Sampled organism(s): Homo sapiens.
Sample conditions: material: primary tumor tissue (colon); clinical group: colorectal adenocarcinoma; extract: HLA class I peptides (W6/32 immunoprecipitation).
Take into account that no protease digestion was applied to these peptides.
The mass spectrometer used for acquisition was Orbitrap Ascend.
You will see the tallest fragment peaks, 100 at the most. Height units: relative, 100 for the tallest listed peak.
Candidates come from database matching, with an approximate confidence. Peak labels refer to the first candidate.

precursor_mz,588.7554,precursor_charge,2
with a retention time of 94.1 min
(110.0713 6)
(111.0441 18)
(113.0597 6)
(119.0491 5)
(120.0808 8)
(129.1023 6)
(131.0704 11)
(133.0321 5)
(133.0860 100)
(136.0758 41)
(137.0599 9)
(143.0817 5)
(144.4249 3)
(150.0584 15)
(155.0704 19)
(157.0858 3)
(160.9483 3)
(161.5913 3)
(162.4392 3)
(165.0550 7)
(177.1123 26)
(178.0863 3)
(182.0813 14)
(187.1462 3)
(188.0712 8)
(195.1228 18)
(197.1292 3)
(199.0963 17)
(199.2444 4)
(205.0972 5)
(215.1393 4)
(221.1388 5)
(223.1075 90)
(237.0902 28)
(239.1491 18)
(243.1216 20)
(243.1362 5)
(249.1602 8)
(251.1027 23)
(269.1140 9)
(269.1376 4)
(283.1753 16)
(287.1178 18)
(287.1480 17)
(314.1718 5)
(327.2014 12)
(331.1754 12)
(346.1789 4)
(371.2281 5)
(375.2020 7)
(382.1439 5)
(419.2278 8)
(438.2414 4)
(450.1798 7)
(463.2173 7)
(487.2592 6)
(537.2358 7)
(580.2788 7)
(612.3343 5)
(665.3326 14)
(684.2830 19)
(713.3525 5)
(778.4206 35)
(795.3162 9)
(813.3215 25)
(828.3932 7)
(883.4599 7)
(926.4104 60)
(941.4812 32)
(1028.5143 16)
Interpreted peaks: 110.0713 (imm H), 120.0808 (imm F), 136.0758 (imm Y), 150.0584 (y1), 223.1075 (a2), 251.1027 (b2), 287.1178 (y2), 346.1789 (b3-H2O), 450.1798 (y3), 684.2830 (y5), 795.3162 (y6-H2O), 813.3215 (y6), 926.4104 (y7)
Assignment: SYLESFYHM
Conf.: very strong, 99%
Not ruled out: none
Calculated mass: 1175.4957 Da
Error: +0.4 ppm
Matched intensity: 33%
From protein: Endoplasmic reticulum aminopeptidase 2 (ERAP2, Q6P179)
Organism: Homo sapiens